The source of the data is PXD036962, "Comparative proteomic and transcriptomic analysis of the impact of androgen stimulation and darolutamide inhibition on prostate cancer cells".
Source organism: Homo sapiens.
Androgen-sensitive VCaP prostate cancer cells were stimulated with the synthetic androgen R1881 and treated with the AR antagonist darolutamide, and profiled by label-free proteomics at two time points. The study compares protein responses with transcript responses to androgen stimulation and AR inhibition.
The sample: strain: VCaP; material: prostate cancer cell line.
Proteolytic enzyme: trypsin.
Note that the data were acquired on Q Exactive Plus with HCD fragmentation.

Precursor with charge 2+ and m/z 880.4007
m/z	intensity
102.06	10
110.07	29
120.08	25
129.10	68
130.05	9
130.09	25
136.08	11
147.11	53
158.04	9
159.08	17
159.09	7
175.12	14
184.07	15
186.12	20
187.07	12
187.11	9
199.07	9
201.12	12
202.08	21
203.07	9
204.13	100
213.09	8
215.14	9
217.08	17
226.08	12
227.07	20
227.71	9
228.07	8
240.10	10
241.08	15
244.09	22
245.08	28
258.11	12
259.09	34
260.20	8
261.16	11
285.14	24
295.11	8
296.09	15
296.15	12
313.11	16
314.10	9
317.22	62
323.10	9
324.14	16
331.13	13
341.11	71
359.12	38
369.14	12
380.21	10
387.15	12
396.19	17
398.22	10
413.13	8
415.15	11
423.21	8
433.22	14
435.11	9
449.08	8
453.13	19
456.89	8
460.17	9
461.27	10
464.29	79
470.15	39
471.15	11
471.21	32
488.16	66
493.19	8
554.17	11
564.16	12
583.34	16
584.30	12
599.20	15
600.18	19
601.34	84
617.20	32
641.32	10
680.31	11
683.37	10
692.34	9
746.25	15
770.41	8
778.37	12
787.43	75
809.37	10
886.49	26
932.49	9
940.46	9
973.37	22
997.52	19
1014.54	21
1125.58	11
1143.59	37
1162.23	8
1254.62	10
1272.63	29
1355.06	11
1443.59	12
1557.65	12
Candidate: (+27.99)-ESNEEEQVWHFLGK, probability 90%
Mods: formylation on the N-terminus; Elemental formula: C78H110N20O27; Precursor mass error: +1.1 ppm; Backbone bonds with an ion: 13 of 13; From protein: Inorganic pyrophosphatase 2, mitochondrial (PPA2, Q9H2U2); Organism: Homo sapiens; Order not fixed by the main ion series: none
What each peak is:
mz,ion
102.06,immonium E
110.07,immonium H
120.08,immonium F
129.10,y1-H2O
130.05,a1
130.09,y1-NH3
147.11,y1
158.04,b1
159.09,immonium W
184.07,internal-SN-H2O
186.12,y2-H2O
187.11,y2-NH3
202.08,internal-SN
204.13,y2
217.08,a2
226.08,internal-NE-H2O
227.07,b2-H2O
240.10,internal-EQ-H2O
241.08,internal-EE-H2O
244.09,internal-NE
245.08,b2
258.11,internal-EQ
259.09,internal-EE
261.16,internal-FL
285.14,internal-HF
296.15,internal-WH-CO
317.22,y3
324.14,internal-WH
331.13,a3
341.11,b3-H2O
359.12,b3
369.14,internal-EEQ-H2O
387.15,internal-EEQ
398.22,internal-HFL
423.21,internal-VWH
460.17,a4
464.29,y4
470.15,b4-H2O
471.21,internal-WHF
488.16,b4
584.30,internal-WHFL
599.20,b5-H2O
600.18,b5-NH3
601.34,y5
617.20,b5
692.34,y11-H2O(2+)
746.25,b6
770.41,y6-NH3
787.43,y6
886.49,y7
973.37,b8
997.52,y8-NH3
1014.54,y8
1125.58,y9-H2O
1143.59,y9
1254.62,y10-H2O
1272.63,y10
1443.59,b11